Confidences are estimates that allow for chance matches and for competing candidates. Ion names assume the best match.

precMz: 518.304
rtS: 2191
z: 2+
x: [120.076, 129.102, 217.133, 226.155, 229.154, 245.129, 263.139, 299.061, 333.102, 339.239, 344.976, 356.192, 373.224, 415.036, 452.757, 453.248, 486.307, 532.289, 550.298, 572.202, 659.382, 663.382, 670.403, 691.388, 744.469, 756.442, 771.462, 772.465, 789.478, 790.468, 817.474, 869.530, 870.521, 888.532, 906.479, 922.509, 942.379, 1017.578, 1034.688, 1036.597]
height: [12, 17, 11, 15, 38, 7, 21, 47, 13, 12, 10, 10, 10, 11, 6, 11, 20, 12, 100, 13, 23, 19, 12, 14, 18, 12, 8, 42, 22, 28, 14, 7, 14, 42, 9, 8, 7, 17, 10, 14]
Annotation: {"356.19": "y3 +HSL", "453.25": "y4 +P", "550.30": "y5 +P", "663.38": "y6 +I", "888.53": "y8 +PK", "245.13": "b2 +FP", "373.22": "b3 +K", "486.31": "b4 +I", "817.47": "b7 +PPH", "452.76": "b8 2+ +S", "532.29": "y5-H2O", "870.52": "y8-H2O", "217.13": "a2", "789.48": "a7", "339.24": "internal-PKI", "670.40": "internal-PKIPPH"}
Ranking:
1) FPKIPPHSL, probability 0.99
Modifications: none
Formula: C51H78N12O11
Theoretical neutral mass: 1034.5913 Da
Backbone bonds with an ion: 8 of 8
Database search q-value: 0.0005
Protein's organism: Homo sapiens
Observed mass: 1034.593 Da

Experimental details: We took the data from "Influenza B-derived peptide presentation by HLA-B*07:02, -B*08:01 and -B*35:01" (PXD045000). This sample is of Homo sapiens origin. Conditions of this sample: strain: C1R.B*07:02; material: B-lymphoblastoid cells; genotype: transfected with HLA-B*07:02; treatment: uninfected; extract: HLA class I peptides immunopurified with W6/32 antibody; fraction: pool 3. No protease was added before measurement. The measurements were made on Q Exactive.